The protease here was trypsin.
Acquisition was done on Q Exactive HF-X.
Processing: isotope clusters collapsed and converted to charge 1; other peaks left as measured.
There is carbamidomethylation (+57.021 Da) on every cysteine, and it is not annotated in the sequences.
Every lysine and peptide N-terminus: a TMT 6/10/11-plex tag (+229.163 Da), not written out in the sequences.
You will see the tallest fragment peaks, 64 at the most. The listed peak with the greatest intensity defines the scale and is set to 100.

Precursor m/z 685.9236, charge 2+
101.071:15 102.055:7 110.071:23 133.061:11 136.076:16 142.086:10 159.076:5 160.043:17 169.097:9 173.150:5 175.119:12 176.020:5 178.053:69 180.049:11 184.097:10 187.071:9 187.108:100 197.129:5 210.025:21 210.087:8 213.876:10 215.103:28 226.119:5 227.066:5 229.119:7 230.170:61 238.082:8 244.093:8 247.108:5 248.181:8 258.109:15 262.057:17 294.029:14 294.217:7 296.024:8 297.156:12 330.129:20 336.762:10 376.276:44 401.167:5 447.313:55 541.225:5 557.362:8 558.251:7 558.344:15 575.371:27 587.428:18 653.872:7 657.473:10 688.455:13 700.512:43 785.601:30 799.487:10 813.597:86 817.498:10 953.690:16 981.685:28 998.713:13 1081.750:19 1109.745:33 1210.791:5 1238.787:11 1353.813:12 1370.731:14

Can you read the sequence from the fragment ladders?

Converting the precursor at m/z 685.9236 (2+) to neutral mass gives 1369.833 Da.

b ladder as read from the N-terminus, with a proton (1.007) as the base:
b1 587.428: +586.421 = K(+229.16) with the terminal +229.16
b2 700.512: +113.084 = L/I
b3 813.597: +113.085 = L/I
b5 981.685: +168.088 = a gap that fits A + P (order open)
b6 1109.745: +128.060 = Q
b7 1238.787: +129.042 = E
Remainder from the last b ion to MH+ minus water: 114.04 = N

What the steps support is KLL[168.088]QEN; they leave the rest open. Any L could be I.

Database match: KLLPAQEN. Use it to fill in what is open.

PA accounts for the 168.088 gap (calc. 168.090).
Peptide mass: 1369.833 Da (calculated).

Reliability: 0.98
Fragment ions: b3 (813.597), tag ion (230.170), b4-NH3 2+ (447.313), b2 (700.512), b6 (1109.745), a3 (785.601), b5 (981.685), a6 (1081.750), b1 (587.428), a5 (953.690), imm. Q (101.071), int(PAQ) (297.156), y1 (133.061), b7 (1238.787), y2-H2O (244.093), y5 (558.251), imm. E (102.055), a7 (1210.791), y5-NH3 (541.225)